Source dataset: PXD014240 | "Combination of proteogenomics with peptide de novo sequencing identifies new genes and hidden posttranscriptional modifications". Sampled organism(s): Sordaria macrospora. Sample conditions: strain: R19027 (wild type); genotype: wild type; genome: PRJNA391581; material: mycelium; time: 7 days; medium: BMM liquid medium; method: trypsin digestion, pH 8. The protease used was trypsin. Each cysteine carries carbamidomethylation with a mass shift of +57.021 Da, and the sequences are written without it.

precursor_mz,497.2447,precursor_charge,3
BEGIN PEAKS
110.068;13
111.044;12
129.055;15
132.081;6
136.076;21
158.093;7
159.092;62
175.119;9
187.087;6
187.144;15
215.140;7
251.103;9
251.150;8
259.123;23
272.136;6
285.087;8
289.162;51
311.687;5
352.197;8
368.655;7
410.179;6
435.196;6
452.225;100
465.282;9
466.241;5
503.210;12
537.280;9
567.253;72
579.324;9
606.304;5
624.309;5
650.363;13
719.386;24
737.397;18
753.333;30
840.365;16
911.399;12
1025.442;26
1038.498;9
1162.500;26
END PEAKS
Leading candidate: ITIHNASWDYGGR
Reliability: confident, 99%
Alternatives: n/a
Theoretical neutral mass: 1488.7110 Da | Protein: TauD/TfdA-like domain-containing protein (SMACR_12729, A0A8S8ZL79) | Location: 330-342 | Taxon: Sordaria macrospora
Peak labels: imm Y = 136.076, y1-NH3 = 158.093, imm W = 159.092, y1 = 175.119, a2 = 187.144, b2 = 215.140, int IH = 251.150, y3-NH3 = 272.136, y3 = 289.162, int TIH = 352.197, y6-NH3++ = 368.655, int HNAS = 410.179, y4-NH3 = 435.196, y4 = 452.225, b4 = 465.282, int TIHN = 466.241, y5 = 567.253, b5 = 579.324, b6 = 650.363, b7-H2O = 719.386, b7 = 737.397, y6 = 753.333, y7 = 840.365, y8 = 911.399, y9 = 1025.442, b9 = 1038.498, y10 = 1162.500